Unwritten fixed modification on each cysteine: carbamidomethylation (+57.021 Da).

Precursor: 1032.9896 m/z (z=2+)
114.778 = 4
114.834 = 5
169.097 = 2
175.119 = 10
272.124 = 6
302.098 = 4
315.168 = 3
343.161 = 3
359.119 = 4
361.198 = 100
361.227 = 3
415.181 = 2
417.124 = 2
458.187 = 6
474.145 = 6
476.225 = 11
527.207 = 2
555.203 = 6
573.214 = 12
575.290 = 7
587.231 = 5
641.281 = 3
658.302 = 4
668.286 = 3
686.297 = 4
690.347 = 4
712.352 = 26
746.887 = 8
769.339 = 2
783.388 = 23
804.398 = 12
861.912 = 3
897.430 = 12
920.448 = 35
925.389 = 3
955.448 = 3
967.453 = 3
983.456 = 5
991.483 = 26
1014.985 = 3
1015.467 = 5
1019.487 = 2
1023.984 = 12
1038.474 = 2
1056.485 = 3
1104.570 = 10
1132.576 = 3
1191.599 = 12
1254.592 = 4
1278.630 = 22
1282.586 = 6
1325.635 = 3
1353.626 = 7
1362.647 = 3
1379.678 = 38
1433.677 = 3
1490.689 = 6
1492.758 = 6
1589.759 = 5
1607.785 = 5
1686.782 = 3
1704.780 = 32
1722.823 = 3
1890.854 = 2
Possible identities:
#1 VGDADDITSSLAHAHVDWR (prob. 0.99)
Mods: none
Formula: C88H133N27O31
Theoretical neutral mass: 2063.9661 Da
Matched intensity: 90%
Bonds covered: 17 of 18
Protein: Seed maturation protein PM31 (PM31, Q9XET1)
Protein positions: 32-50
Species: Glycine max
Measured neutral mass: 2063.965 Da
Stretches of unproven order: G2-D3
Assigned peaks:
  175.119 y1
  361.198 y2
  476.225 y3
  575.290 y4
  712.352 y5
  783.388 y6
  920.448 y7
  991.483 y8
  1104.570 y9
  1191.599 y10
  1278.630 y11
  1379.678 y12
  690.347 y12 2+
  1492.758 y13
  746.887 y13 2+
  1607.785 y14
  804.398 y14 2+
  1722.823 y15
  861.912 y15 2+
  897.430 y16 2+
  983.456 y18 2+
  272.124 b3
  343.161 b4
  458.187 b5
  573.214 b6
  686.297 b7
  1282.586 b13
  1353.626 b14
  1490.689 b15
  1589.759 b16
  1704.780 b17
  1890.854 b18
  1362.647 y12-NH3
  555.203 b6-H2O
  668.286 b7-H2O
  769.339 b8-H2O
  1056.485 b11-H2O
  1686.782 b17-H2O
  315.168 a4
  658.302 a7
  1254.592 a13
  1325.635 a14
  1023.984 precursor-H2O 2+
  302.098 int(DAD)
  359.119 int(GDAD)
  415.181 int(ADDI)
  417.124 int(DADD)

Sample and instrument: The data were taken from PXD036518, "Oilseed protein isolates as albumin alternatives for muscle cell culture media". Sample details: organism: Glycine max; material: soybean protein isolate; extract: alkaline extraction, acid precipitation, soluble at pH 7.2, ultrafiltration 3 kDa. The protein sample was treated with trypsin for digestion. Instrument: Orbitrap Exploris 480; fragmentation: HCD.